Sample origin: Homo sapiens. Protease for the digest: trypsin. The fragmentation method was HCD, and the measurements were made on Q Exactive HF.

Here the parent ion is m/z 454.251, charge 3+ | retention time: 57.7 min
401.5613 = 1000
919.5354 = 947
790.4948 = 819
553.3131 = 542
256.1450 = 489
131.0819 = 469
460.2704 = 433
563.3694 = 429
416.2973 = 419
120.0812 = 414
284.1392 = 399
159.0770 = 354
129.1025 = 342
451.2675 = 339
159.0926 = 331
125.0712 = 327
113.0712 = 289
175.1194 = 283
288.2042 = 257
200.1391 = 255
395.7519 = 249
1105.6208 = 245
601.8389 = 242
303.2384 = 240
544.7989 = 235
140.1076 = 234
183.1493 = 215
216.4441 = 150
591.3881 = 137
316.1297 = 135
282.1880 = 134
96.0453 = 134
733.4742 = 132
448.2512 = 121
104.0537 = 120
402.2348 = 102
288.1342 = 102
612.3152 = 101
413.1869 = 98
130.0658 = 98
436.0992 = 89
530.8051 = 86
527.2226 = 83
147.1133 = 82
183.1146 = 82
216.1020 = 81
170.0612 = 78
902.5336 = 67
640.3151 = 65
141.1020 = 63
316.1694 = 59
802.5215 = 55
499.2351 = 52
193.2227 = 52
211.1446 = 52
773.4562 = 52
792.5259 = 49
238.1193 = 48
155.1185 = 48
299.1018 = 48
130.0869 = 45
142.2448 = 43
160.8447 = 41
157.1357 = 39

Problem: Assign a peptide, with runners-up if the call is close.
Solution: {"GTPWEGGLFKLR": "secure"}

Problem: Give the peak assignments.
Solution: 120.0812 -> Imm-F, 131.0819 -> a2+, 159.0770 -> b2+, 159.0926 -> Imm-W, 175.1194 -> y1+, 200.1391 -> y3-NH3++, 238.1193 -> b3-H2O+, 256.1450 -> int. PW-CO, 282.1880 -> y4++, 284.1392 -> int. PW, 288.1342 -> int. WE-CO, 288.2042 -> y2+, 316.1297 -> int. WE, 395.7519 -> y7++, 401.5613 -> y10+++, 416.2973 -> y3+, 448.2512 -> p-H2O+++, 451.2675 -> y8-H2O++, 460.2704 -> y8++, 527.2226 -> int. PWEGG, 544.7989 -> y9-NH3++, 553.3131 -> y9++, 563.3694 -> y4+, 601.8389 -> y10++, 640.3151 -> int. PWEGGL, 733.4742 -> y6+, 790.4948 -> y7+, 919.5354 -> y8+, 1105.6208 -> y9+